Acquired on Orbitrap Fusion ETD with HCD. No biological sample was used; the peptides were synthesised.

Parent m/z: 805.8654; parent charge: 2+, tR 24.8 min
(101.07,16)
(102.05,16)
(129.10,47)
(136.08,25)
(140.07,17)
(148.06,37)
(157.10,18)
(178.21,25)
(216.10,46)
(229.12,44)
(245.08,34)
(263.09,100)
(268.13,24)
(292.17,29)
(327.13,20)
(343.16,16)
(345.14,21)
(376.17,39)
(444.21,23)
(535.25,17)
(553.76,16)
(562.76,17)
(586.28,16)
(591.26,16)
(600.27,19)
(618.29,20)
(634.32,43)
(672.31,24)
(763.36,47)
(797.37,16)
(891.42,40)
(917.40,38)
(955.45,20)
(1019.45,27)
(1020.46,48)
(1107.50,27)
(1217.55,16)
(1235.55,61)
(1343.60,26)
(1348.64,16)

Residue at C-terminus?
It is glutamate (E).

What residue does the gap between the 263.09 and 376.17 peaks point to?
For a gap of 113.08, the match is leucine or isoleucine (L/I), with residue mass 113.08.

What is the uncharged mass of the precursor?
It is 1609.716 Da, since (m/z − 1.00728) × 2 gives that value.

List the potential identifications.
YKQDVEGAESQLDE (prob. 99%)

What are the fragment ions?
- y2, 263.09
- b11, 1235.55
- b9, 1020.46
- b6, 763.36
- int(SQ), 216.10
- int(VE), 229.12
- b5, 634.32
- b8, 891.42
- y3, 376.17
- y1, 148.06
- y2-18, 245.08
- b2, 292.17
- b10, 1107.50
- immonium Y, 136.08
- int(SQLD), 444.21
- int(ESQ), 345.14
- b11^2, 618.29
- int(ESQ-18), 327.13
- b4, 535.25
- int(QDV), 343.16
- b12, 1348.64
- y5, 591.26
- immonium Q, 101.07
- b11-18, 1217.55
- immonium E, 102.05

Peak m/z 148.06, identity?
The ion observed at m/z 148.06 is y1. It represents the last residue (E), charge 1+.